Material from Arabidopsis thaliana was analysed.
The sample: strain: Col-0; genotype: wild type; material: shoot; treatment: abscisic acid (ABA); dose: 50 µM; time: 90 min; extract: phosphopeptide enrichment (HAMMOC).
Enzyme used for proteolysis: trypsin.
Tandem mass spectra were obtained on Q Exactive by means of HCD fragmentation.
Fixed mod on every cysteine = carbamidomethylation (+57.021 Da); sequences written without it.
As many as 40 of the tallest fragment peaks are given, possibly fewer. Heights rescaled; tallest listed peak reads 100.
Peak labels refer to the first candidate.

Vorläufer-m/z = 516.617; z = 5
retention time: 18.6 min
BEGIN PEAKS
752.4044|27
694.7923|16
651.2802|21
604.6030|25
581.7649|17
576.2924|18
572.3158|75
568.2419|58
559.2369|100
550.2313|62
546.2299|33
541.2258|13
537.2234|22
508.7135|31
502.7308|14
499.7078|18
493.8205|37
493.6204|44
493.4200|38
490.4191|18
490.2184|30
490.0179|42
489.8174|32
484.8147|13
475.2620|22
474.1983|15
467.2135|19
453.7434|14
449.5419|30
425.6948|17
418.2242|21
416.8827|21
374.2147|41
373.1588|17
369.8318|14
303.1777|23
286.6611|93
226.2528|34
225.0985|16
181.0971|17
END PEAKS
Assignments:
303.1777  y3
374.2147  y4
475.2620  y5
572.3158  y6
286.6611  y6^2+
425.6948  y8^2+
225.0985  b2
474.1983  b8^2+
568.2419  b10^2+
752.4044  y8-H3PO4
467.2135  y9-H3PO4^2+
502.7308  y10-H3PO4^2+
581.7649  y12-H3PO4^2+
508.7135  b9-H2O^2+
559.2369  b10-H2O^2+
651.2802  b12-H2O^2+
694.7923  b13-H2O^2+
Top candidate: HSHHHHSSSTPSSAAT(ph)PT(ph)PTAGAR
P(correct): 30%
Competing matches: HSHHHHSSS(ph)TPSSAATPT(ph)PTAGAR 15%; HSHHHHS(ph)SSTPSSAATPT(ph)PTAGAR 10%; HSHHHHSS(ph)STPSSAATPT(ph)PTAGAR 10%
Too few site-determining ions to place the modification firmly.
Measured neutral mass: 2578.049 Da